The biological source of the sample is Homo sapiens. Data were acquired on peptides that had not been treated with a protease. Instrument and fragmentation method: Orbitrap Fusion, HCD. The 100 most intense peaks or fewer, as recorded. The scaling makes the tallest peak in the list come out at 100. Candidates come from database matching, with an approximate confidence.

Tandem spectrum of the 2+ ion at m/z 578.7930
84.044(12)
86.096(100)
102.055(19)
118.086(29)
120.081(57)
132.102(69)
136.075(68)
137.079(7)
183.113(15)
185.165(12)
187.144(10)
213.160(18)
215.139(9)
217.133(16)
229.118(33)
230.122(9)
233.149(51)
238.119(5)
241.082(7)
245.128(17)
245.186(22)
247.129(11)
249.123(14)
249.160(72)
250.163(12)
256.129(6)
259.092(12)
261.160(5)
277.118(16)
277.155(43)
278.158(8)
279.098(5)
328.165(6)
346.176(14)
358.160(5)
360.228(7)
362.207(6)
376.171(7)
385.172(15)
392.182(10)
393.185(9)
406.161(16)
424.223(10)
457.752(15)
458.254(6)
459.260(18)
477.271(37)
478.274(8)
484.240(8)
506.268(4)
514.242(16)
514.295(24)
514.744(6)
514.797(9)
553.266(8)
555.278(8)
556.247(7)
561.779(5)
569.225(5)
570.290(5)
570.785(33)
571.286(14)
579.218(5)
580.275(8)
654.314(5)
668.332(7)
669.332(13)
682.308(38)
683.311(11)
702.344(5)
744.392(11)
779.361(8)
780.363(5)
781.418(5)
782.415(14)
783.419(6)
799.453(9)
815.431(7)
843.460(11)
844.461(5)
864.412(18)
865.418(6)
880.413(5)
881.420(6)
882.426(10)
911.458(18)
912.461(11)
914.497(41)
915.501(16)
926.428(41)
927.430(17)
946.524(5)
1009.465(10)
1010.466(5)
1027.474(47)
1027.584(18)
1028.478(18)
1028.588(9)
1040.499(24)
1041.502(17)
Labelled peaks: 118.086 (y1 +V) | 247.129 (y2 +E) | 376.171 (y3 +E) | 880.413 (y7) | 277.155 (b2 +YI) | 668.332 (b5 +YDL) | 781.418 (b6 +L) | 229.118 (y2-H2O) | 358.160 (y3-H2O) | 249.160 (a2) | 570.290 (precursor-NH3++) | 392.182 (int(IYD)) | 84.044 (immonium E-H2O) | 86.096 (immonium L/I) | 102.055 (immonium E) | 136.075 (immonium Y) | 137.079 (immonium Y 13C) | 230.122 (y2-H2O 13C) | 250.163 (a2 13C) | 278.158 (b2 13C)
Peptide call: YIYDLLEEV [99%]
Elemental formula: C55H81N9O18; Calculated monoisotopic mass: 1155.5700 Da; Error: +1.3 ppm; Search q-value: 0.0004; Protein match: Kinesin-like protein KIF23 (KIF23, Q02241); Measured neutral mass: 1155.571 Da; Order not shown by the fragments: Y1-I2, Y3-L5
Probable second peptide in the scan: YIFEEPFTI/2 at m/z 579.79, with 132.102 (y1) | 233.149 (y2) | 424.223 (b3) | 477.271 (y4) | 553.266 (b4) | 682.308 (b5) | 779.361 (b6) | 882.426 (y7) | 926.428 (b7) | 1027.474 (b8)